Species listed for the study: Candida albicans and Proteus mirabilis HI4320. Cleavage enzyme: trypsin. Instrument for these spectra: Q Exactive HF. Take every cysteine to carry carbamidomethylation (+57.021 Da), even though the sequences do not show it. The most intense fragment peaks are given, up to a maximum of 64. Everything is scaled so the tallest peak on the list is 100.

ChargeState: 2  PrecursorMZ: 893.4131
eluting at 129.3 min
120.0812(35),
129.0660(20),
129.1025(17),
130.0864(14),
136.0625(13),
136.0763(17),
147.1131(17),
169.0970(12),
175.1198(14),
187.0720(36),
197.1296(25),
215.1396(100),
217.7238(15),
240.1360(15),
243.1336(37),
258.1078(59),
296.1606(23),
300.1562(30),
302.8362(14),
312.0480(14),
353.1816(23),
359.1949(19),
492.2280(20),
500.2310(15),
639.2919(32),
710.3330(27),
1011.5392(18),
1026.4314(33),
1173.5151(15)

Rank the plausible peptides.
EIAGELFGSGDAFDETK
Match confidence: 99%

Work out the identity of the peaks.
a2 (215.1396), int. AGE (258.1078), b2 (243.1336), int. GE (187.0720), imm F (120.0812), y10 (1026.4314), y5 (639.2919), int. GEL (300.1562), y6 (710.3330), b4-H2O (353.1816), b3-H2O (296.1606), int. AG (129.0660), y4 (492.2280), y3-H2O (359.1949), y1 (147.1131), y1-H2O (129.1025), b5 (500.2310), y11 (1173.5151), y1-NH3 (130.0864)